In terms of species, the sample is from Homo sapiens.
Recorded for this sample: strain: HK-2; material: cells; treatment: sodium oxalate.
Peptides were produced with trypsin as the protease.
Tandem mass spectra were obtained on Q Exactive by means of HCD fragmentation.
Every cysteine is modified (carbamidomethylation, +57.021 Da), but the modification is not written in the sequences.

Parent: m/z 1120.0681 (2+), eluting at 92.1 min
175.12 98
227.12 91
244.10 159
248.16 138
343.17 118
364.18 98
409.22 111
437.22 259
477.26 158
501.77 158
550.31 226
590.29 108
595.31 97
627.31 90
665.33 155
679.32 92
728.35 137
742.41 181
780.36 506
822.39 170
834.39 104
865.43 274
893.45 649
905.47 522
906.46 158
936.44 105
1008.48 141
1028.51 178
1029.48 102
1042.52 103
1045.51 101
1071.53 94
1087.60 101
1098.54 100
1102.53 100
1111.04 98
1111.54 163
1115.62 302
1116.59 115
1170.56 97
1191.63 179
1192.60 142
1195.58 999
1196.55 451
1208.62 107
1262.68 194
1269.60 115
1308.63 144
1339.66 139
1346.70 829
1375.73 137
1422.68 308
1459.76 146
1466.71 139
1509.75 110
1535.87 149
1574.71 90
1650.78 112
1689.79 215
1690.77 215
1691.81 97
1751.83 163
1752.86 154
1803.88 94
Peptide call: AVEHLDDLPGALSELSDLHAH - firm
Modifications: none
Molecular formula: C97H151N27O34
Calculated monoisotopic mass: 2238.0917 Da
Precursor error: +13.4 ppm
Bonds covered: 12 of 20
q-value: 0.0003
Organism: Bos taurus
Neutral mass: 2238.122 Da
Annotation:
y13 1346.70
b8 893.45
b7 780.36
b4 437.22
b5 550.31
y16 1689.79
precursor-17^2 1111.54
y4 477.26
b6 665.33
y14 1459.76
y11 1192.60
y9 1008.48
a4 409.22
b20^2 1042.52
b10-18 1029.48
precursor-18^2 1111.04
y3 364.18
y6 679.32
y2 227.12